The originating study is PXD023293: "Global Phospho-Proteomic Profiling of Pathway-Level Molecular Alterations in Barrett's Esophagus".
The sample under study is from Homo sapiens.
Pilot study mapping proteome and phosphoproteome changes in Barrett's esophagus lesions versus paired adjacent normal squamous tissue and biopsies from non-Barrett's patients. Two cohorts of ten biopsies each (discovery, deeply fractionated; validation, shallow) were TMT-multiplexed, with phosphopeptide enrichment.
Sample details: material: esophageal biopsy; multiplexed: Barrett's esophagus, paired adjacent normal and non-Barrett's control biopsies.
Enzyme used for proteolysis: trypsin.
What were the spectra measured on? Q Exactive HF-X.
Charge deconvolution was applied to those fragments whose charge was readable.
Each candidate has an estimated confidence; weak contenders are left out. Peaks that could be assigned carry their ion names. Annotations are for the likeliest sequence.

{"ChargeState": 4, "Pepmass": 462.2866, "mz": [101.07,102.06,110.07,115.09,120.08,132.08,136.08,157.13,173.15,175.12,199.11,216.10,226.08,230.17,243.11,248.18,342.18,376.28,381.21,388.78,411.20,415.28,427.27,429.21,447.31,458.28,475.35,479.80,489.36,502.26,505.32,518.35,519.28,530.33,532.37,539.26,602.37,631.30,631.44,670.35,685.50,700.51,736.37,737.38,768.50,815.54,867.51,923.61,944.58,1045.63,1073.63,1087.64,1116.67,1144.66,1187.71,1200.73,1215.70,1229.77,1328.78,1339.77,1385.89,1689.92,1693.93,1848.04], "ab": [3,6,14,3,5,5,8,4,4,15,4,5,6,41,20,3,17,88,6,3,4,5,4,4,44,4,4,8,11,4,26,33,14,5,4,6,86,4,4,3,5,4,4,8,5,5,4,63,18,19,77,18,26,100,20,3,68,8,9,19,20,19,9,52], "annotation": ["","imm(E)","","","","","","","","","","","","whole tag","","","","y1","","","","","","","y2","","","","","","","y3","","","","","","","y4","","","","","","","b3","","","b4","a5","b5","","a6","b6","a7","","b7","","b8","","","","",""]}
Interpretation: (+229.16)-VK(+229.16)EEEAALAAK(+229.16)
Reliability: 99%
Modified residues: a TMT 6/10/11-plex tag on the N-terminus, a TMT 6/10/11-plex tag on K2 and a TMT 6/10/11-plex tag on K11 | Elemental formula: C74[13C]12H147N16[15N]3O24 | Theoretical neutral mass: 1845.1180 Da | Precursor mass error: -0.4 ppm | Intensity explained: 50% | Bond coverage: 8 of 10 | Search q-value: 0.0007 | Protein's organism: Homo sapiens | Measured neutral mass: 1845.117 Da | Stretches of unproven order: V1-E3